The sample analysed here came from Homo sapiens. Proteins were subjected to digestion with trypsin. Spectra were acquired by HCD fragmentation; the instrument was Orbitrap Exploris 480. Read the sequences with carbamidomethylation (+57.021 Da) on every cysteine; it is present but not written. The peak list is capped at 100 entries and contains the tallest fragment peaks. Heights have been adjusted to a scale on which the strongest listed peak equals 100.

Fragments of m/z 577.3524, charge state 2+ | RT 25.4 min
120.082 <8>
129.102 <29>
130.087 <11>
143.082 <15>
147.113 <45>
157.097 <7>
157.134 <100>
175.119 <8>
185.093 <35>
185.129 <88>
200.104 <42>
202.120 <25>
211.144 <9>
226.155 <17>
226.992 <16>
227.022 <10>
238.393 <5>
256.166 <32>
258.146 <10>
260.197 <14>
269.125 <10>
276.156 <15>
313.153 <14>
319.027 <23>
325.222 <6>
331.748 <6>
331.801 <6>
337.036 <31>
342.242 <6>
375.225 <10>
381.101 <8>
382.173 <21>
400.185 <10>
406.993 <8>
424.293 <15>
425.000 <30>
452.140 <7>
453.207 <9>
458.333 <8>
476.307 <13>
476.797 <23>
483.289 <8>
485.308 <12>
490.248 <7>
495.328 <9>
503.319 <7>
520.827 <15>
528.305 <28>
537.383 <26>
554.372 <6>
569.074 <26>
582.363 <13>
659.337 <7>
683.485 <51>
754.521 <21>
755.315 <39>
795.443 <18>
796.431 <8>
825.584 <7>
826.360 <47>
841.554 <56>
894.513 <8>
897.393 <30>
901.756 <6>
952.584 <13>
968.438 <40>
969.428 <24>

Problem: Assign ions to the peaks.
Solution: y1 at 147.113 | y2 at 260.197 | y4 at 458.333 | y6 at 683.485 | y6++ at 342.242 | y7 at 754.521 | y8 at 841.554 | y9++ at 485.308 | y10++ at 520.827 | b2 at 185.093 | b3 at 313.153 | b4 at 400.185 | b8 at 795.443 | b9 at 894.513 | y1-H2O at 129.102 | y1-NH3 at 130.087 | y9-NH3 at 952.584 | y9-H2O++ at 476.307 | y9-NH3++ at 476.797 | b4-H2O at 382.173 | b5-H2O at 453.207 | a2 at 157.097 | PKVV internal at 424.293

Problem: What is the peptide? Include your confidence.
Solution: (+42.01)-AAQSAPKVVLK
Confidence: confident, 99%

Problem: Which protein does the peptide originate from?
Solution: Chromatin target of PRMT1 protein (CHTOP, Q9Y3Y2), residues 2 to 12.

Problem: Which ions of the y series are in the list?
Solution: y1, y2, y4, y6, y7, y8, y9 and y10.

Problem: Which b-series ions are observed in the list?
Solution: b2, b3, b4, b8 and b9.

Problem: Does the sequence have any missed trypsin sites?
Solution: Missed after K7; count 1.